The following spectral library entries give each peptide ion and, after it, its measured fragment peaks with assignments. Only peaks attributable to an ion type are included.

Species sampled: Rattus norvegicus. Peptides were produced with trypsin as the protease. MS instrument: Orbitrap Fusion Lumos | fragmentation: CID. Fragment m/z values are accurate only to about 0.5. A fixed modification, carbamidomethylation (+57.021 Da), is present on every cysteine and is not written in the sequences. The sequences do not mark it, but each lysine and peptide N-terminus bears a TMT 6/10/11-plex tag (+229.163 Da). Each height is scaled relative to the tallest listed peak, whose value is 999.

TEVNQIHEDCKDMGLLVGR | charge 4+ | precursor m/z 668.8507
460.3 ... 96 "b2"
526.4 ... 96 "b7++"
559.3 ... 111 "b3"
587.2 ... 440 "y13+++"
591.0 ... 104 "b8++"
609.5 ... 46 "y9++"
614.4 ... 65 "y6"
643.5 ... 360 "b12+++"
648.4 ... 97 "b9++"
689.5 ... 240 "y10++"
743.9 ... 97 "b15+++"
745.4 ... 189 "y7"
746.7 ... 206 "y11++"
773.5 ... 44 "a5"
781.7 ... 97 "y18+++ or b16+++"
801.4 ... 262 "b5"
802.4 ... 171 "b5 isotope"
811.7 ... 538 "y12++"
880.1 ... 999 "y13++"
914.5 ... 206 "b6"
915.5 ... 74 "b6 isotope"
936.6 ... 118 "y14++"
Confidence: almost certain, 99%

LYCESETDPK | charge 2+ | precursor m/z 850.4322
343.2 ... 13 "b1"
376.3 ... 31 "y1"
473.3 ... 653 "y2"
689.5 ... 13 "y4"
777.5 ... 21 "b4-H2O"
795.3 ... 32 "b4"
841.5 ... 61 "parent-H2O++"
905.5 ... 21 "y6"
1011.5 ... 32 "b6"
1112.6 ... 23 "b7"
1209.6 ... 16 "b8-H2O"
1227.6 ... 999 "b8"
1228.6 ... 77 "b8 isotope"
1357.7 ... 23 "y9"
Confidence: almost certain, 99%